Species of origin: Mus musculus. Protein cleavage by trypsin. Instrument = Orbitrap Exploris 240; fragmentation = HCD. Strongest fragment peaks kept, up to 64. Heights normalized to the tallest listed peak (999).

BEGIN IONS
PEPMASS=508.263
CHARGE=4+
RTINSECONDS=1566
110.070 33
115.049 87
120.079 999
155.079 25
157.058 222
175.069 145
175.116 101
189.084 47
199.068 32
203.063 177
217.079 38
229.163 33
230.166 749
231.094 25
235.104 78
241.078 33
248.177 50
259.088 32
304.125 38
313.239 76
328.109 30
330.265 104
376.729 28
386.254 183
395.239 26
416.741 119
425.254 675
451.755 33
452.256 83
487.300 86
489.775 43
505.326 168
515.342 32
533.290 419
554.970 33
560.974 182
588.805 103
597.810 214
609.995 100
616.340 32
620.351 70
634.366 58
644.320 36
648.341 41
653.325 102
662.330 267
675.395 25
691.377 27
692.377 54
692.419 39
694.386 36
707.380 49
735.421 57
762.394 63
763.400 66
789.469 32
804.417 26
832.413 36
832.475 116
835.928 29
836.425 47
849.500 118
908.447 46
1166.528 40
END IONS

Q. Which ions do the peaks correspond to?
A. y1 +R = 175.116; y4++ +GYK[TMT6plex] = 376.729; y5 +P = 849.500; y5++ = 425.254; y6++ +E = 489.775; y7++ +S = 533.290; y8++ +E = 597.810; y9++ +E = 662.330; y10+++ +K[TMT6plex] = 560.974; y11+++ +F = 609.995; y12+++ +D = 648.341; b2 +SD = 203.063; b4 +FK[TMT6plex] = 707.380; b5 +E = 836.425; y2-NH3 = 515.342; y4-NH3 = 735.421; y5-NH3 = 832.475; y5-NH3++ = 416.741; y8-H2O++ = 588.805; y9-H2O++ = 653.325; a2 = 175.069; internal PG = 155.079; internal ES-CO = 189.084; internal ES-H2O = 199.068; internal ES = 217.079; internal EE-CO = 231.094; internal EE-H2O = 241.078; internal EE = 259.088; internal K[TMT6plex]E = 487.300; internal FK[TMT6plex] = 505.326; internal K[TMT6plex]EE = 616.340; internal DFK[TMT6plex] = 620.351; internal FK[TMT6plex]E = 634.366; internal PGYK[TMT6plex] = 675.395; imm(F) = 120.079; tag ion = 230.166

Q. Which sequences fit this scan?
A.
1) SDFK[TMT6plex]EESEPGYK[TMT6plex]R 99%

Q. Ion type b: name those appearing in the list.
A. b2, b4 and b5.

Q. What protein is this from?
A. Glutamine--tRNA ligase (Qars1, Q8BML9), residues 617 to 629.

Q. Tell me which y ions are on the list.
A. y1, y4, y5, y6, y7, y8, y9, y10, y11 and y12.

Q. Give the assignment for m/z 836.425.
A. Assignment for m/z 836.425: b5, i.e. the first 5 residues (SDFKE), charge 1+.